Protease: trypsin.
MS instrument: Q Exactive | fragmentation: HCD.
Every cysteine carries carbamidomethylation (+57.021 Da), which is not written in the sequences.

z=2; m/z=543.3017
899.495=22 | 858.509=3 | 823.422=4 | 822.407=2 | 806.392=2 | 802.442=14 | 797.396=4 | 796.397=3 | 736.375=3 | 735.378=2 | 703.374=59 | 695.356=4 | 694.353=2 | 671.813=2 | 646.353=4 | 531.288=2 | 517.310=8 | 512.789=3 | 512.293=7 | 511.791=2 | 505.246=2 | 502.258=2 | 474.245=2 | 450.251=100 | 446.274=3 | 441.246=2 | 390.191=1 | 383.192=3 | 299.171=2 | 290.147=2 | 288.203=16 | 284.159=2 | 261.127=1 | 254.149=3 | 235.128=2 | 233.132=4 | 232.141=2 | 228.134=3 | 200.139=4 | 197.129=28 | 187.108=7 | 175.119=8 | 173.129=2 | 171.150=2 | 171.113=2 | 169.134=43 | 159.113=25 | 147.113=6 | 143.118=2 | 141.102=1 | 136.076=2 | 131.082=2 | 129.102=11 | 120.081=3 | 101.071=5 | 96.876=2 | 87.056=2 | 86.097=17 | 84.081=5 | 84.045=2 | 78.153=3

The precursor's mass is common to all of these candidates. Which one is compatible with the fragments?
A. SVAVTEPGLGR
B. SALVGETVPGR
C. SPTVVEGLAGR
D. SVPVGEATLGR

SVPVGEATLGR (D). Matched b and y fragment ions: 5 for A, 2 for B, 2 for C and 11 for D.

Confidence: near certain
Peak labels:
450.251: y9^2+
703.374: y7
169.134: int. VP-CO
197.129: int. VP
159.113: a2
899.495: y9
86.097: L/I immonium
802.442: y8
517.310: y5
175.119: y1
187.108: b2
646.353: y6
446.274: y4
254.149: int. PVG
383.192: int. PVGE
441.246: y9-H2O^2+
84.045: E-H2O immonium
171.113: int. LG
284.159: b3
232.141: y2
143.118: int. LG-CO